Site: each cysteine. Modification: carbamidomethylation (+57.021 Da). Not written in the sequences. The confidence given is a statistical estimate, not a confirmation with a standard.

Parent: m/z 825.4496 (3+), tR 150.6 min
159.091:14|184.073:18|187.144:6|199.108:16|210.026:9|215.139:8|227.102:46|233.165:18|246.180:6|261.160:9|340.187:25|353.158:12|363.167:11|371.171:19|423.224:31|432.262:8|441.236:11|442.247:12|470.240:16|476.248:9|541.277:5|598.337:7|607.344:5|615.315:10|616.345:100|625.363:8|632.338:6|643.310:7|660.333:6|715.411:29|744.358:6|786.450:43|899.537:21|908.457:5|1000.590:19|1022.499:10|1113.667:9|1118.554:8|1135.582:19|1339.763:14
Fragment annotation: imm(W) at 159.091; internal LT-CO at 187.144; internal PE-CO at 199.108; internal LT at 215.139; internal PE at 227.102; a_2 at 233.165; y_2 at 246.180; b_2 at 261.160; internal IPE at 340.187; internal PSW-H2O at 353.158; internal TFN at 363.167; internal PSW at 371.171; y_3 at 432.262; internal PELT at 441.236; internal VPSW at 470.240; internal TFNI at 476.248; y_5-H2O at 598.337; y_5 at 616.345; a_6 at 632.338; b_6-NH3 at 643.310; b_6 at 660.333; y_6 at 715.411; b_7-NH3 at 744.358; y_7 at 786.450; y_8 at 899.537; b_8 at 908.457; y_9 at 1000.590; b_9 at 1022.499; y_10 at 1113.667; b_10-NH3 at 1118.554; b_10 at 1135.582; y_12 at 1339.763
Likeliest peptide: LFENGVTFNIPELTLAVPSWVK (very strong)
Modifications: none
Monoisotopic mass: 2473.3257 Da
Precursor error: +0.5 ppm
Bond coverage: 13 of 21
Protein: Apolipoprotein B-100 (apoba, A0A1S3SQ44)
Location: 3665-3686
Protein's organism: Salmo salar
Precursor neutral mass: 2473.327 Da

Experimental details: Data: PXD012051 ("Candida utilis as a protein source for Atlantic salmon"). Biological source: Salmo salar. Sample details: material: blood plasma. Proteolysis: trypsin. Acquisition was done on Q Exactive.